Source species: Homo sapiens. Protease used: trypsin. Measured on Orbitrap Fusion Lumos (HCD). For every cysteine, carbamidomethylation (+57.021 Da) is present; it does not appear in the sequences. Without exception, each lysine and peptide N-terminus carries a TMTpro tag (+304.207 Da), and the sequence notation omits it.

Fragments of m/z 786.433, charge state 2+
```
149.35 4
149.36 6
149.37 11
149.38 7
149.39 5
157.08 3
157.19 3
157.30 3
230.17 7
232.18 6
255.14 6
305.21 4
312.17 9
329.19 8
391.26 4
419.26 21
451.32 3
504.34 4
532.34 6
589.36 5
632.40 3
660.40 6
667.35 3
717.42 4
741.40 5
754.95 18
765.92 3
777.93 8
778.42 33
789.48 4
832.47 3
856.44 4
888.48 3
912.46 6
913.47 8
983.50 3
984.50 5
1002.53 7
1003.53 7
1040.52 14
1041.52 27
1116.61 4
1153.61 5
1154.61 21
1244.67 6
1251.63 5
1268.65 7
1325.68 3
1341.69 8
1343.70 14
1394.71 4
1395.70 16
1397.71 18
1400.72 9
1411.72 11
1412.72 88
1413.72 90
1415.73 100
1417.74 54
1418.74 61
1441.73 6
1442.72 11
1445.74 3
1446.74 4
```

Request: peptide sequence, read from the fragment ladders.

Neutral mass 1570.851 Da (precursor m/z 786.433, 2+).

y series (read from the C-terminus; start 19.018, water plus a proton):
y? 329.19: +310.17 = unidentified residues
y? 741.40: +412.21 = unidentified residues
y? 912.46: +171.06 = tentatively G + N, order unknown
y? 983.50: +71.04 = A
y? 1040.52: +57.02 = G
y? 1153.61: +113.09 = L/I
Whole peptide (MH+) minus the last y ion: 418.25 = N with the terminal +304.21

In the b series, reading runs from the N-terminus and begins at a proton (1.007):
b1 419.26: +418.25 = N with the terminal +304.21
b2 532.34: +113.08 = L/I
b3 589.36: +57.02 = G
b4 660.40: +71.04 = A
b5 717.42: +57.02 = G
b7 888.48: +171.06 = tentatively G + N, order unknown
b8 1002.53: +114.05 = N

Given the precursor mass, the b ion at 717.42 and the y ion at 741.40 break bonds that are 114.05 apart: N
Given the precursor mass, the b ion at 888.48 and the y ion at 741.40 break bonds that are 57.01 apart: G
Given the precursor mass, the b ion at 1002.53 and the y ion at 329.19 break bonds that are 241.15 apart: tentatively L/I + Q, order unknown

These singly charged ions give only part of the sequence: NLGAGNGN{241.15}{310.17}. Read L as L or I.

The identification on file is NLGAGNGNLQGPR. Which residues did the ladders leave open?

The gap of 241.15 is LQ, calculated 241.143.
The gap of 310.17 is GPR, calculated 310.175.
The whole peptide comes to 1570.850 Da, against 1570.851 measured.

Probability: 0.99
Peaks accounted for:
419.26 → b1+
1040.52 → y11+
312.17 → y3-NH3+
329.19 → y3+
1003.53 → b8+ isotope
1002.53 → b8+
532.34 → b2+
912.46 → y9+
660.40 → b4+
255.14 → y2-NH3+
589.36 → b3+
741.40 → y7+
1153.61 → y12+
504.34 → a2+
305.21 → cleaved tag
717.42 → b5+
391.26 → a1+
667.35 → y6-NH3+
983.50 → y10+
632.40 → a4+
888.48 → b7+